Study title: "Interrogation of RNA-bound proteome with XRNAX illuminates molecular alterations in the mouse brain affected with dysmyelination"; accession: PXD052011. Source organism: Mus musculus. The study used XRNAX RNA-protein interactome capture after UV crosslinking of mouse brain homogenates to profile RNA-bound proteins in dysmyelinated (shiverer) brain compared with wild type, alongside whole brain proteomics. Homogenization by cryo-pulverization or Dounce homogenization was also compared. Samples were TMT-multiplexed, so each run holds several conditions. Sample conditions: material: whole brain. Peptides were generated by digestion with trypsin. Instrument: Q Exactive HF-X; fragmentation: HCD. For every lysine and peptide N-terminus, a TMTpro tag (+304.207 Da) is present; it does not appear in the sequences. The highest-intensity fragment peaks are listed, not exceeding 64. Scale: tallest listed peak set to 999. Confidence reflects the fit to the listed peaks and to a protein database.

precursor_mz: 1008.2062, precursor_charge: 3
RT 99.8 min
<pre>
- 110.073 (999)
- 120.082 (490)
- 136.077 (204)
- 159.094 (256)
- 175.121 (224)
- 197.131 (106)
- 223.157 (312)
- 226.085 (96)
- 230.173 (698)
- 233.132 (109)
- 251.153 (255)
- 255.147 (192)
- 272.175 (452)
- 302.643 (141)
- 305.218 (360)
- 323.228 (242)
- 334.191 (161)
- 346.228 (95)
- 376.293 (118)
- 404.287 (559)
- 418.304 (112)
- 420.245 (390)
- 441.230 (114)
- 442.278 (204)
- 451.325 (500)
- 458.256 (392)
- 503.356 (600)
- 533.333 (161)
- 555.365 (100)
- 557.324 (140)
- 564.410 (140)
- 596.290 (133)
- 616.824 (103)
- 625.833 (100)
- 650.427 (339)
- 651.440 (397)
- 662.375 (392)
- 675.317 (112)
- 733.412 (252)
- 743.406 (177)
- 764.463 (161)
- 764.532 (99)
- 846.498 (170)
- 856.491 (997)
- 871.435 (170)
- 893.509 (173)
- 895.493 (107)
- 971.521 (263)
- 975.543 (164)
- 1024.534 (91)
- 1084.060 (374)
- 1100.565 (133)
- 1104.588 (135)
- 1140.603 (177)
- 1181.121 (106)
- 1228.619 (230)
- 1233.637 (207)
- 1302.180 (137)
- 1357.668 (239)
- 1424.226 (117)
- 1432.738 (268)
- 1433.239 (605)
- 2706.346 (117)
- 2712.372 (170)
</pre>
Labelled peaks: 175.121 (y1 +R) | 272.175 (y2 +P) | 458.256 (y3 +W) | 557.324 (y4 +V) | 743.406 (y5 +W) | 856.491 (y6 +L) | 971.521 (y7 +D) | 1100.565 (y8 +E) | 1228.619 (y9 +Q) | 1357.668 (y10 +E) | 895.493 (y11^2 +K) | 1024.534 (y13^2 +EE) | 1181.121 (y16^2 +ALE) | 1302.180 (y18^2 +LE) | 420.245 (b1 +D) | 533.333 (b2 +L) | 662.375 (b3 +E) | 733.412 (b4 +A) | 846.498 (b5 +L) | 975.543 (b6 +E) | 1104.588 (b7 +E) | 1233.637 (b8 +E) | 1084.060 (b13^2) | 1140.603 (b14^2 +L) | 255.147 (y2-NH3) | 441.230 (y3-NH3) | 159.094 (imm. W) | 305.218 (cleaved tag)
Leading candidate: DLEALEEEKEQEDLWVWPR
Estimated confidence: 99%
Formula: C124[13C]14H210N28[15N]4O43; Matched intensity: 43%; Bond coverage: 18 of 18; From protein: Brevican core protein (Bcan, Q61361); Organism: Mus musculus; Measured neutral mass: 3021.597 Da